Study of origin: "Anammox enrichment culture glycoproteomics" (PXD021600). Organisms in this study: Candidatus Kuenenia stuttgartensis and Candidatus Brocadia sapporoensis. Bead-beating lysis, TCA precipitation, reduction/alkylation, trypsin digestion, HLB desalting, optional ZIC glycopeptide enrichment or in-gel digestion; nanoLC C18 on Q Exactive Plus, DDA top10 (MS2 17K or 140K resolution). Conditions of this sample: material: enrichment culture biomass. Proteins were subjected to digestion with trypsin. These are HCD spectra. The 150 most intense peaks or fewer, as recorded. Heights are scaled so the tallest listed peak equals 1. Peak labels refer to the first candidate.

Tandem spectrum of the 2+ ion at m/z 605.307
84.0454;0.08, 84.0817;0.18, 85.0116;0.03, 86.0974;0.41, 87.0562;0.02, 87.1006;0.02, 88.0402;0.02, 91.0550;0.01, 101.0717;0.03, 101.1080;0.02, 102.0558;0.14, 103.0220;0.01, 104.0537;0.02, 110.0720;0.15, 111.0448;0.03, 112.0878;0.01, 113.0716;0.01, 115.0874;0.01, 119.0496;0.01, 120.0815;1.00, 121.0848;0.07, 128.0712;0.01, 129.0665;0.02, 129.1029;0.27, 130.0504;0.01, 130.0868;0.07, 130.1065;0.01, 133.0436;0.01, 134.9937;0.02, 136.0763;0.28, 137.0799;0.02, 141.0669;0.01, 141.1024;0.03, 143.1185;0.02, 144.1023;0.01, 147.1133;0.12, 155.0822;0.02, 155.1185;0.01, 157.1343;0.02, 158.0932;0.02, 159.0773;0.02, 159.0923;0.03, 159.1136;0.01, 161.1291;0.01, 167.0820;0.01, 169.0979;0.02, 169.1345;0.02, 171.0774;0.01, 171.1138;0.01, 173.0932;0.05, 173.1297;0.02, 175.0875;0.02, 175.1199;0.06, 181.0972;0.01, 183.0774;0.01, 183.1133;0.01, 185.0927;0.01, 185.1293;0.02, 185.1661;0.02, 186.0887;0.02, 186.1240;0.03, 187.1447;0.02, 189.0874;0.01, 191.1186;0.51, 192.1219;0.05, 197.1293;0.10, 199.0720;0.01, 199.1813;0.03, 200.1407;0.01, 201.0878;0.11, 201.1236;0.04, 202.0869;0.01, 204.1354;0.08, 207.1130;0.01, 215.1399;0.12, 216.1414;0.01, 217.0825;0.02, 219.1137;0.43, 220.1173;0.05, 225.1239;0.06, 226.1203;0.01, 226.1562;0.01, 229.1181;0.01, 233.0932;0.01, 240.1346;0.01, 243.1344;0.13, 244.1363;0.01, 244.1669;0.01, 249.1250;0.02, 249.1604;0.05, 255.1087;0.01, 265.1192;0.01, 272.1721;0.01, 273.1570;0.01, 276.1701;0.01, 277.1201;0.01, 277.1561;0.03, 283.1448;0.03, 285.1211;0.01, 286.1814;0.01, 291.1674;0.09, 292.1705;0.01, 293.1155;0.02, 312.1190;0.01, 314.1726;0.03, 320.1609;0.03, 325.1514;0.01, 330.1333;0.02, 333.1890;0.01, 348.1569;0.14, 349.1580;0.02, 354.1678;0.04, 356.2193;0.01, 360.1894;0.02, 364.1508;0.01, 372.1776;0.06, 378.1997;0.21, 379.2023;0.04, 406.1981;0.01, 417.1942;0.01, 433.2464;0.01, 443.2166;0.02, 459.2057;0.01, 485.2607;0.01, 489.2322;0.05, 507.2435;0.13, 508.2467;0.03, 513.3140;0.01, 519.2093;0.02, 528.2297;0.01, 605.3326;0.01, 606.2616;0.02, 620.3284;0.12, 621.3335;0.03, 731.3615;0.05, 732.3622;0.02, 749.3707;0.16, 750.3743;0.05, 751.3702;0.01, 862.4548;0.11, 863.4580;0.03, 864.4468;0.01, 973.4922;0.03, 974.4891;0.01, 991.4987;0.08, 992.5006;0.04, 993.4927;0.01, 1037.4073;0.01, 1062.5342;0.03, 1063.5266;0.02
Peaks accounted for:
mz,ion
147.1133,y1 +K
204.1354,y2 +G
291.1674,y3 +S
378.1997,y4 +S
507.2435,y5 +E
620.3284,y6 +I
749.3707,y7 +E
862.4548,y8 +I
991.4987,y9 +E
1062.5342,y10 +A
219.1137,b2 +FA
348.1569,b3 +E
129.1029,y1-H2O
130.0868,y1-NH3
186.1240,y2-H2O
273.1570,y3-H2O
360.1894,y4-H2O
489.2322,y5-H2O
731.3615,y7-H2O
973.4922,y9-H2O
191.1186,a2
320.1609,a3
173.0932,int. AE-CO
183.0774,int. AE-H2O
189.0874,int. ES-CO
199.0720,int. ES-H2O
201.0878,int. AE
215.1399,int. EI-CO
217.0825,int. ES
225.1239,int. EI-H2O
243.1344,int. EI
314.1726,int. AEI
354.1678,int. EIE-H2O
356.2193,int. IEI
372.1776,int. EIE
443.2166,int. AEIE
485.2607,int. EIEI
84.0454,E-H2O immonium
84.0817,K-NH3 immonium
86.0974,L/I immonium
101.1080,K immonium
102.0558,E immonium
120.0815,F immonium
87.1006,L/I immonium+i
121.0848,F immonium+i
130.1065,y1-H2O+i
192.1219,a2+i
216.1414,int. EI-CO+i
220.1173,b2+i
244.1363,int. EI+i
292.1705,y3+i
349.1580,b3+i
379.2023,y4+i
508.2467,y5+i
621.3335,y6+i
732.3622,y7-H2O+i
750.3743,y7+i
863.4580,y8+i
974.4891,y9-H2O+i
992.5006,y9+i
Plausible peptides:
- FAEIEIESSGK | 99%
Modified residues: none
Elemental formula: C53H84N12O20
Monoisotopic mass: 1208.5925 Da
Residues whose order the peaks leave open: none